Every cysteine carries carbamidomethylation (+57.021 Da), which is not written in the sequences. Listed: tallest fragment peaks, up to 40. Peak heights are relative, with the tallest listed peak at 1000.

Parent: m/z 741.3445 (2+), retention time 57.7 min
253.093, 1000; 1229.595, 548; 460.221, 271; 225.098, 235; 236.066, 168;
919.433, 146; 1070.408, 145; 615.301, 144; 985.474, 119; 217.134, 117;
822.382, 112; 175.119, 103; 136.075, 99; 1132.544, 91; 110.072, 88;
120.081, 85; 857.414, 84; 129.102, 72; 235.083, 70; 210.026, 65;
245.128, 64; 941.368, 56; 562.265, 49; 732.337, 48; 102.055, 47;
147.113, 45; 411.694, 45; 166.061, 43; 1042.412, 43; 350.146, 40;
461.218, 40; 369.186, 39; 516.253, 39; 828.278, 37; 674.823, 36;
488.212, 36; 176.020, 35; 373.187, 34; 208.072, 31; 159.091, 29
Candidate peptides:
1. DHPFQDSGLFYR, 0.90
Theoretical neutral mass: 1480.6735 Da
Precursor mass error: +0.6 ppm
Matched intensity: 66%
Assignments: [(175.119, "y1"), (857.414, "y7"), (985.474, "y8"), (1132.544, "y9"), (1229.595, "y10"), (615.301, "y10²⁺"), (253.093, "b2"), (350.146, "b3"), (674.823, "y11-H2O²⁺"), (235.083, "b2-H2O"), (225.098, "a2"), (732.337, "prec-H2O²⁺"), (217.134, "int. PF-CO"), (245.128, "int. PF"), (373.187, "int. PFQ"), (488.212, "int. PFQD"), (110.072, "immonium H"), (120.081, "immonium F"), (136.075, "immonium Y")]

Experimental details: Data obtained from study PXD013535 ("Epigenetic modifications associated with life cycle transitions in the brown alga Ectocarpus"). Taxon: Ectocarpus siliculosus. Sample conditions: strain: Ec32; material: histones from isolated nuclei; extract: acid-extracted histones, SDS-PAGE gel band, protease digest. The digestion used trypsin. Acquired on Q Exactive HF-X with HCD.